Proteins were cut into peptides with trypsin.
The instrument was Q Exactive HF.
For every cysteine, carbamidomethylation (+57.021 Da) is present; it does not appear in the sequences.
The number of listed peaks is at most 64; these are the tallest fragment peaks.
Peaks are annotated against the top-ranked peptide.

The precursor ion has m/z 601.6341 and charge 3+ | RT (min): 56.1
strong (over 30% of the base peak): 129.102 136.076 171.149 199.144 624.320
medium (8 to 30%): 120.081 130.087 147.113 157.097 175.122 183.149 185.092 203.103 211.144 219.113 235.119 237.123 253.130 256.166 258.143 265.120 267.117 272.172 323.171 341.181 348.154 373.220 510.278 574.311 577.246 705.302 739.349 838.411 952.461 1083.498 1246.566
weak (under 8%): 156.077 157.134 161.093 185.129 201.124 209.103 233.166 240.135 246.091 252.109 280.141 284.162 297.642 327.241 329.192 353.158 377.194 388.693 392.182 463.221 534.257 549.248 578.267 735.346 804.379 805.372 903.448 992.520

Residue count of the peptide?
It contains 16 residues.

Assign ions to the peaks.
m/z 272.172: y2 +PR
m/z 373.220: y3 +T
m/z 510.278: y4 +H
m/z 624.320: y5 +N
m/z 739.349: y6 +D
m/z 838.411: y7 +V
m/z 952.461: y8 +N
m/z 1083.498: y9 +M
m/z 1246.566: y10 +Y
m/z 199.144: b2 +VV
m/z 256.166: b3 +G
m/z 171.149: a2
m/z 129.102: internal VG-CO
m/z 157.097: internal VG
m/z 185.092: internal TT-H2O
m/z 201.124: internal VT
m/z 203.103: internal TT
m/z 237.123: internal TY-CO
m/z 240.135: internal GVT-H2O
m/z 246.091: internal MN
m/z 252.109: internal NH
m/z 258.143: internal GVT
m/z 265.120: internal TY
m/z 353.158: internal NHT
m/z 136.076: Y immonium

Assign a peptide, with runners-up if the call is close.
VVGVTTYMNVDNHTPR
ID confidence: firm
Next best: nothing close
Apparently also in the isolation window: TSNHHQVVIDYLAAHP [z=3] - y2 253.130, b5 577.246, b6 705.302, b7 804.379, b8 903.448